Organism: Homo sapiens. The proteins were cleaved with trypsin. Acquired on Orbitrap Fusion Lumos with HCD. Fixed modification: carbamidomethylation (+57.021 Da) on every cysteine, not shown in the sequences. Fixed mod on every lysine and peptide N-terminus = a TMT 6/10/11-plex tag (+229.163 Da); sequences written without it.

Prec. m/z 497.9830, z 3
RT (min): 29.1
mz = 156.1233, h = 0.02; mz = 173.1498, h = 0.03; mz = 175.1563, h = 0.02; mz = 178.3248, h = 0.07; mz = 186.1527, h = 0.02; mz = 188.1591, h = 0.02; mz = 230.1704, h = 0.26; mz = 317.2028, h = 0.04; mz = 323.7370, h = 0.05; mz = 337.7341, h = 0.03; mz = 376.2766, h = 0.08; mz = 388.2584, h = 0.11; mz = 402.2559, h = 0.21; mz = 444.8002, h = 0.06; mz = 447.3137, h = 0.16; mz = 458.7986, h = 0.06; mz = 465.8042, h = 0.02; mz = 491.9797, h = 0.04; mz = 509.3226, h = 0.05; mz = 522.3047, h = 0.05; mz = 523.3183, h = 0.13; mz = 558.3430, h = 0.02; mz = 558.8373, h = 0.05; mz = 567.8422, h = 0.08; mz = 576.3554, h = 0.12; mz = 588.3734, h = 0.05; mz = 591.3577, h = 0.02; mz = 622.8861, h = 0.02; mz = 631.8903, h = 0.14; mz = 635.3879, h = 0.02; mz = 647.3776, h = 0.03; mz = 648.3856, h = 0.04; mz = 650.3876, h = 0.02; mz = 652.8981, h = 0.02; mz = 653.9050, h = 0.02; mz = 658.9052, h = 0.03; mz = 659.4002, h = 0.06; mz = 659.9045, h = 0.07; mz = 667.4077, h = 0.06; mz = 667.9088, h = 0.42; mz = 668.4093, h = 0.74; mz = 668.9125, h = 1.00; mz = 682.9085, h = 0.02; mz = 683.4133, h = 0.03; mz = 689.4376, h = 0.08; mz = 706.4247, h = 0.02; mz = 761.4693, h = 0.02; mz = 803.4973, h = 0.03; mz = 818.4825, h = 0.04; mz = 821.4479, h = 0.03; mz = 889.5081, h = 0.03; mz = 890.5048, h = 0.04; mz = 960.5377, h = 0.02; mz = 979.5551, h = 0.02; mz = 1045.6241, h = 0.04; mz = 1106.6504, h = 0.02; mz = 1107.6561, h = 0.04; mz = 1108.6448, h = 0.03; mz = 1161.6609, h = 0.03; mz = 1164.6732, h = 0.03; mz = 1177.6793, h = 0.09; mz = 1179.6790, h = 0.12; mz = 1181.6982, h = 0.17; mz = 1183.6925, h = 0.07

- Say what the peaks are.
  y1 +K at 376.2766; y2 +A at 447.3137; y3 +E at 576.3554; y4 +I at 689.4376; y5 +E at 818.4825; y6²⁺ +K at 588.3734; b1 +S at 317.2028; b2²⁺ +K at 337.7341; b3 +E at 803.4973; b3²⁺ at 402.2559; b4²⁺ +I at 458.7986; b5 +E at 1045.6241; b5²⁺ at 523.3183; b6²⁺ +A at 558.8373; y3-H2O at 558.3430; parent-H2O³⁺ at 491.9797; intact tag at 230.1704

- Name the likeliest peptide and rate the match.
  SKEIEAK
Certainty: good
Alternatives: SKELEAK (speculative)
The I/L forms fit the peaks equally well.